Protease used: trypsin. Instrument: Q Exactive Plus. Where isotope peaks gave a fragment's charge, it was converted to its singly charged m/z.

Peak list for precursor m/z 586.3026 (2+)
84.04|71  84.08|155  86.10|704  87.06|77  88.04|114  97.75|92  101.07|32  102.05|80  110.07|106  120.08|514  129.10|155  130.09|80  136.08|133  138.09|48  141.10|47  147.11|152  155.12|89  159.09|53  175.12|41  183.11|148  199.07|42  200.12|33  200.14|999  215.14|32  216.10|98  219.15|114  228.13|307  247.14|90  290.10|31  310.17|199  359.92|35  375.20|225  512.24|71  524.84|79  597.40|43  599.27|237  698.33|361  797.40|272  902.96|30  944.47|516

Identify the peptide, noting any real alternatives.
1. NLFVVSSDYK: 99%

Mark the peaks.
84.08 = Imm-K-NH3 | 86.10 = Imm-L/I | 87.06 = a1 | 88.04 = Imm-D | 120.08 = Imm-F | 129.10 = y1-H2O | 130.09 = y1-NH3 | 136.08 = Imm-Y | 147.11 = y1 | 200.14 = a2 | 219.15 = int FV-CO | 228.13 = b2 | 247.14 = int FV | 290.10 = int SSD | 310.17 = y2 | 375.20 = b3 | 512.24 = y4 | 599.27 = y5 | 698.33 = y6 | 797.40 = y7 | 944.47 = y8

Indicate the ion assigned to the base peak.
Ion: a2. m/z: 200.14. Corresponds to the first 2 residues (NL), charge 1+, minus CO.